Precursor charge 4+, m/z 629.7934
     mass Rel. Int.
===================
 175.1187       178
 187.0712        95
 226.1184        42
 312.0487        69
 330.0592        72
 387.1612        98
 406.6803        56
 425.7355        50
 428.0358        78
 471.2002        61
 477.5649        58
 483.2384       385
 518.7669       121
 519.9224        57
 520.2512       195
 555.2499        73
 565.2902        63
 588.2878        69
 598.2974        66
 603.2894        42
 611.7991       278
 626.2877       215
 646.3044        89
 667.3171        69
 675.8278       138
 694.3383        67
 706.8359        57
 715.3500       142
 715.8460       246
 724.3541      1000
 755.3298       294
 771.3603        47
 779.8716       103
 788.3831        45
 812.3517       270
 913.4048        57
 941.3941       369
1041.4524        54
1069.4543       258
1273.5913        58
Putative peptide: DDRPAAEGEQPQGEGEFRESRR
Conf.: 99%
Molecular formula: C101H158N36O40; Calculated monoisotopic mass: 2515.1436 Da; Precursor mass error: +0.4 ppm; Intensity explained: 86%; Bonds covered: 12 of 21; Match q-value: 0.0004; Source protein: DUF4167 domain-containing protein (CCNA_00920, A0A0H3C6N5); Residues: 235-256; Organism: Caulobacter vibrioides; Order not fixed by the main ion series: D1-R3, P4-A5, G13-E14, G15-E16, F17-R21
Fragment ions: 724.3541 (y(12)^2+) | 483.2384 (y(12)^3+) | 941.3941 (b(9)) | 755.3298 (b(7)) | 611.7991 (y(10)^2+) | 812.3517 (b(8)) | 1069.4543 (b(10)) | 715.8460 (y(12)-NH3^2+) | 626.2877 (b(6)) | 520.2512 (int. FRES) | 175.1187 (y(1)) | 715.3500 (y(12)-H2O^2+) | 675.8278 (y(11)^2+) | 518.7669 (y(8)^2+) | 779.8716 (y(13)-NH3^2+) | 387.1612 (b(3)) | 187.0712 (int. EG) | 555.2499 (b(5)) | 667.3171 (y(11)-NH3^2+) | 598.2974 (a(6)) | 471.2002 (b(9)^2+) | 913.4048 (a(9)) | 406.6803 (b(8)^2+) | 1041.4524 (a(10)) | 425.7355 (y(6)^2+) | 788.3831 (y(13)^2+) | 603.2894 (y(10)-NH3^2+) | 226.1184 (int. QP)

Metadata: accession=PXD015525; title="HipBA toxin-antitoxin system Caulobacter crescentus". The sample derives from Caulobacter vibrioides NA1000. Sample details: strain: NA1000; material: cells; genotype: wild type; time: exponential phase; medium: PYE; extract: SCX fraction, IMAC phosphopeptide enrichment. The peptides come from proteins digested with trypsin. Data were collected with HCD fragmentation on Q Exactive.